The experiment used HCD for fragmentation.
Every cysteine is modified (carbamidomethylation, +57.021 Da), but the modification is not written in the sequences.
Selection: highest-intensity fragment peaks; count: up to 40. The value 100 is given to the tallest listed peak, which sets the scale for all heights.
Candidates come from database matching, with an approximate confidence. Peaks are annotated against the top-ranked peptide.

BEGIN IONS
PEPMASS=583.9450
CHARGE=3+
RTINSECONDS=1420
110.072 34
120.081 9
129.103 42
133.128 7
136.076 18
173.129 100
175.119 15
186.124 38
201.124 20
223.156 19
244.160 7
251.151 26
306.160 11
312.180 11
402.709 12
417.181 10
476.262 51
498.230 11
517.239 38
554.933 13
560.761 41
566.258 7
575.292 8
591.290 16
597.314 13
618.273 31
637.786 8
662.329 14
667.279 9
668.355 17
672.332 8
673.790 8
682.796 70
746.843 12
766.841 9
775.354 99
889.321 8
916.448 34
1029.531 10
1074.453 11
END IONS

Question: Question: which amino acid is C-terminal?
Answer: Residue: arginine (R).

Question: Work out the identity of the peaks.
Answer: 173.13 a2, 775.35 y15(2+), 682.80 y13(2+), 476.26 y4, 560.76 y11(2+), 517.24 y15(3+), 186.12 internal GK, 618.27 y12(2+), 201.12 b2, 591.29 y5, 175.12 y1, 554.93 y16(3+), 402.71 y7(2+), 746.84 y14(2+), 498.23 y14(3+), 120.08 immonium F, 766.84 y15-NH3(2+), 673.79 y13-H2O(2+), 637.79 b13(2+)

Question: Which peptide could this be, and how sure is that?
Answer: SLGKEDGSGDRGDGPFR [high]